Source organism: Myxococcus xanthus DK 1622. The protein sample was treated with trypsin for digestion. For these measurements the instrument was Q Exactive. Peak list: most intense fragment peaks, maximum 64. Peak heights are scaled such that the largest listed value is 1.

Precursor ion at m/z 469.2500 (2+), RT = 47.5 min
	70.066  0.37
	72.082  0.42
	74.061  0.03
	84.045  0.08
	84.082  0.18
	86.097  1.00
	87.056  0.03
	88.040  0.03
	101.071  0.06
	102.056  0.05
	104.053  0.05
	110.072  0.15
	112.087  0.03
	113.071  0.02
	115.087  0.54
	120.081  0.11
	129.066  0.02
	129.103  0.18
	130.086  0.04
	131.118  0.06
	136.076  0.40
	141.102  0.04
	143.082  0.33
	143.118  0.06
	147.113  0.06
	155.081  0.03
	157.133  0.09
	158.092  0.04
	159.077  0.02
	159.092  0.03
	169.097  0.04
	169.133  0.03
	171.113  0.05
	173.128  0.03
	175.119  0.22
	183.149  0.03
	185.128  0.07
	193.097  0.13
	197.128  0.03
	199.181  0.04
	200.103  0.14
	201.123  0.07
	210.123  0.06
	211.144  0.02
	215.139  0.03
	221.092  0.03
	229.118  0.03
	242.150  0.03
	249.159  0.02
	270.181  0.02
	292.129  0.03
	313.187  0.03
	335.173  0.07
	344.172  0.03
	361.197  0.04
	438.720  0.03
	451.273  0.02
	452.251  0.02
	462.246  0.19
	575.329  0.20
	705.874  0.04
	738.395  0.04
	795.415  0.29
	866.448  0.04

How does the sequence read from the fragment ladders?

A neutral mass of 936.485 Da follows from the precursor at m/z 469.2500 with charge 2+.

From the C-terminus, the y series, with water plus one proton (19.018) as its origin:
y1 175.119: +156.101 = R
y2 361.197: +186.078 = W
y3 462.246: +101.049 = T
y4 575.329: +113.083 = L/I
y5 738.395: +163.066 = Y
y6 795.415: +57.020 = G
y7 866.448: +71.033 = A
From the last y ion up to MH+: 71.04 = A

From the N-terminus, the b series, with one proton (1.007) as its origin:
b2 143.082: +142.075 = tentatively A + A
b3 200.103: +57.021 = G

Sequence matched: AAGYLTWR (theoretical mass 936.482 Da). Telling L from I takes more than these masses.

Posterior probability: 0.99
What each peak is: {"175.119": "y1", "361.197": "y2", "462.246": "y3", "575.329": "y4", "738.395": "y5", "795.415": "y6", "866.448": "y7", "143.082": "b2", "200.103": "b3", "158.092": "y1-NH3", "344.172": "y2-NH3", "115.087": "a2", "101.071": "int(AG-CO)", "129.066": "int(AG)", "193.097": "int(GY-CO)", "197.128": "int(LT-H2O)", "215.139": "int(LT)", "221.092": "int(GY)", "292.129": "int(AGY)", "74.061": "immonium T", "86.097": "immonium L/I", "112.087": "immonium R-NH3", "136.076": "immonium Y", "159.092": "immonium W"}